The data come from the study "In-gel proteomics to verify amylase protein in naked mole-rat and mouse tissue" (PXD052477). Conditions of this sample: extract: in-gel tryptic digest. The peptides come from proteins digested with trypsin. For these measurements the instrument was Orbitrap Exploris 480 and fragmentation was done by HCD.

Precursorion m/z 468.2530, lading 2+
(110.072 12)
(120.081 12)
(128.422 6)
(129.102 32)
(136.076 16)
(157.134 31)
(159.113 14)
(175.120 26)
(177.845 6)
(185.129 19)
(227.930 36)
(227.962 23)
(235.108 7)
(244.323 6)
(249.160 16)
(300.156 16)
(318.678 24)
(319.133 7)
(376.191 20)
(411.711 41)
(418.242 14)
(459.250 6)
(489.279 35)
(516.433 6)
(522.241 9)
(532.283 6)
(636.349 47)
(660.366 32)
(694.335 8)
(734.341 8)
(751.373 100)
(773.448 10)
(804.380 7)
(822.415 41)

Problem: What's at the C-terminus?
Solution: R = arginine.

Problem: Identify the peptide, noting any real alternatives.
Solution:
1. LADFAKDR (confidence 99%)

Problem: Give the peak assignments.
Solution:
- F immonium, 120.081
- a2, 157.134
- y1, 175.120
- b2, 185.129
- b3, 300.156
- y5++, 318.678
- y6++, 376.191
- y7++, 411.711
- y3, 418.242
- parent-H2O++, 459.250
- y4, 489.279
- y5, 636.349
- y6, 751.373
- y7, 822.415